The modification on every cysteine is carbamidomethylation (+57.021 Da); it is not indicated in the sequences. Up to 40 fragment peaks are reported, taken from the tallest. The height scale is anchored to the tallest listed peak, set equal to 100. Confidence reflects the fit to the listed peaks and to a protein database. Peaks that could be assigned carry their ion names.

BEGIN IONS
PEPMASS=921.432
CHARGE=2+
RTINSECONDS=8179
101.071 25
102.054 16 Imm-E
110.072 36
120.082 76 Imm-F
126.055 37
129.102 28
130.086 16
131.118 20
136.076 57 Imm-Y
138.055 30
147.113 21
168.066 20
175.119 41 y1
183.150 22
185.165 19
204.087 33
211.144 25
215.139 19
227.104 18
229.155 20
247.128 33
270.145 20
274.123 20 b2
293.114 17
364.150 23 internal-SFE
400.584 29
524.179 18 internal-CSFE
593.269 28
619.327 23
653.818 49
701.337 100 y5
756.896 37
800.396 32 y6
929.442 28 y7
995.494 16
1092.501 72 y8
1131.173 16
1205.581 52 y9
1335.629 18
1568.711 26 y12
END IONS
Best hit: LCSFEIYEVPWENR (99%)
Modified residues: only the fixed ones
Elemental formula: C84H120N20O25S
Theoretical neutral mass: 1840.8454 Da
Explained intensity: 45%
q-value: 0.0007
Protein match: Cystatin-SN (CST1, P01037)
Residues: 117-130
Taxon: Homo sapiens
Measured neutral mass: 1840.849 Da
Peptide ends: one end was not made by the enzyme
Order not shown by the fragments: L1-C2, S3-E5, P10-N13

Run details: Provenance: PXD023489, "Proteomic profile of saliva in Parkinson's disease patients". Material from Homo sapiens was analysed. The study asks whether the salivary proteome differs between Parkinson's disease patients and age- and sex-matched healthy controls, as a potential source of biomarkers. Saliva from 24 patients and 15 controls was analysed by label-free LC-MS/MS, and upstream regulators were predicted. Sample conditions: material: saliva. Protein cleavage by trypsin. Run on Q Exactive.